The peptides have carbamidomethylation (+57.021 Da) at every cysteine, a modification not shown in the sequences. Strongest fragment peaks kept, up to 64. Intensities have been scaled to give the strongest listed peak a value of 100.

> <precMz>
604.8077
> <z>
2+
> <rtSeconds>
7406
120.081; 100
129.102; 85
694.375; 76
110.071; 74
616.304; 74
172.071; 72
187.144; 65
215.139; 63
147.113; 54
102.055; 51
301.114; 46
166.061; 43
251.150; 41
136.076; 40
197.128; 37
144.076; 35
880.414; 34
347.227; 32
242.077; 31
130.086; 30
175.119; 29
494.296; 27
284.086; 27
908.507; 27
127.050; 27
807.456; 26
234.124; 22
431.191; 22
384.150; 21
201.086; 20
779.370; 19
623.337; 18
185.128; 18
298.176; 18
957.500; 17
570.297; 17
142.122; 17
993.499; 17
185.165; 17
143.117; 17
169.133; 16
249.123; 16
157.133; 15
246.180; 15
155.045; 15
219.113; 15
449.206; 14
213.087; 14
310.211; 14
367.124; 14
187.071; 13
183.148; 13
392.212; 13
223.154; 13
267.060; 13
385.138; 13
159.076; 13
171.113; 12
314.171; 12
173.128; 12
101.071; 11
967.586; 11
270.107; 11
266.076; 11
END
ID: NGETIAEFTVK
Reliability: 90%
Other candidates: none
Modifications: none
Formula: C53H85N13O19
Monoisotopic mass: 1207.6085 Da
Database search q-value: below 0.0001
Protein: Aconitate hydratase B (acnB, A0A0H3LKS2)
Residues: 321-331
Species: Bordetella bronchiseptica
Neutral mass: 1207.601 Da
Annotation: y1 147.113 | y2 246.180 | y3 347.227 | y4 494.296 | y5 623.337 | y6 694.375 | y7 807.456 | y8 908.507 | b2 172.071 | b3 301.114 | y1-H2O 129.102 | y1-NH3 130.086 | b2-NH3 155.045 | b3-NH3 284.086 | b4-H2O 384.150 | b4-NH3 385.138 | a2 144.076 | internal-IAE 314.171 | imm E 102.055 | imm F 120.081

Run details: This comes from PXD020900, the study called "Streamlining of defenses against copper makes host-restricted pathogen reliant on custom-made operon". Species: Bordetella bronchiseptica. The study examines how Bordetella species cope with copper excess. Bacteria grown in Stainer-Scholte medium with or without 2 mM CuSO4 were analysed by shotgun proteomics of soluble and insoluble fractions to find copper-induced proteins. Sample conditions: material: cells; medium: Stainer-Scholte medium. enzyme=trypsin. The spectra were recorded on Q Exactive.